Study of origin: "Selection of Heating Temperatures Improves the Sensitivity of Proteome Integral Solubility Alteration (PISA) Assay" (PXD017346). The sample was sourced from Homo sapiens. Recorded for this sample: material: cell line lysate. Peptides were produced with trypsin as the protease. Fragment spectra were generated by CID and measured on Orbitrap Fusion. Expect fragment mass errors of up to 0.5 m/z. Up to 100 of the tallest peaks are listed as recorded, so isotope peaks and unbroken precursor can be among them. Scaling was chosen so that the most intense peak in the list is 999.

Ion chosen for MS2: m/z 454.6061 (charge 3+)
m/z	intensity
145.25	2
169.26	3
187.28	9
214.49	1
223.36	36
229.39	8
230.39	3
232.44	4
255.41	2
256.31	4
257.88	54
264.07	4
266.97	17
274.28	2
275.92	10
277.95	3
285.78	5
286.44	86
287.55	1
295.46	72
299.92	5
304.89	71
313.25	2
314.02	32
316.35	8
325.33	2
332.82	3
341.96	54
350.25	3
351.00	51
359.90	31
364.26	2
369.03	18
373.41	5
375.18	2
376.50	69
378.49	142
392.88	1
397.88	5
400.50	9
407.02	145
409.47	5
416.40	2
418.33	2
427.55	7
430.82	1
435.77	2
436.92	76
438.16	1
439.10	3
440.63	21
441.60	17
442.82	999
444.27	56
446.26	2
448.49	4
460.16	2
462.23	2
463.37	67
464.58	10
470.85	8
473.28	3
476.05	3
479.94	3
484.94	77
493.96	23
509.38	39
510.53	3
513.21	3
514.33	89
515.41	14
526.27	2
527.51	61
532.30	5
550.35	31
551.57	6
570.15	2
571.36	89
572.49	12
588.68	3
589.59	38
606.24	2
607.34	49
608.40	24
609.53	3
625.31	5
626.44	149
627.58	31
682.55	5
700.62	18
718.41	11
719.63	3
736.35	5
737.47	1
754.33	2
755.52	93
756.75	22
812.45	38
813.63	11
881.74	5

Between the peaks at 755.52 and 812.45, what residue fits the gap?
The observed gap, 56.93, agrees with the residue mass of glycine (G), 57.02.

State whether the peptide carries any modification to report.
Yes, this peptide has a TMT 6/10/11-plex tag on the N-terminus and a TMT 6/10/11-plex tag on K9.

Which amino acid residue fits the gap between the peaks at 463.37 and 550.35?
The gap amounts to 86.98; the matching residue is serine (S) at residue mass 87.03.

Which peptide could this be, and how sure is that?
[TMT6plex]-PISVEGSSK[TMT6plex]
P(correct): 0.99
Not ruled out: none in contention

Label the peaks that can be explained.
b4 (626.44), b6^2 (407.02), b5^2 (378.49), b5 (755.52), b8-H2O^2 (484.94), y1 (376.50), y2 (463.37), b3 (527.51), y4 (607.34), b6 (812.45), b4^2 (314.02), y3 (550.35), b4 13C (627.58), y4 13C (608.40), b8^2 (493.96), b6 13C (813.63)

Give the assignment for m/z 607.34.
What appears at m/z 607.34 is y4, namely the last 4 residues (GSSK), charge 1+.

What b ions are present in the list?
b3, b4, b5, b6 and b8.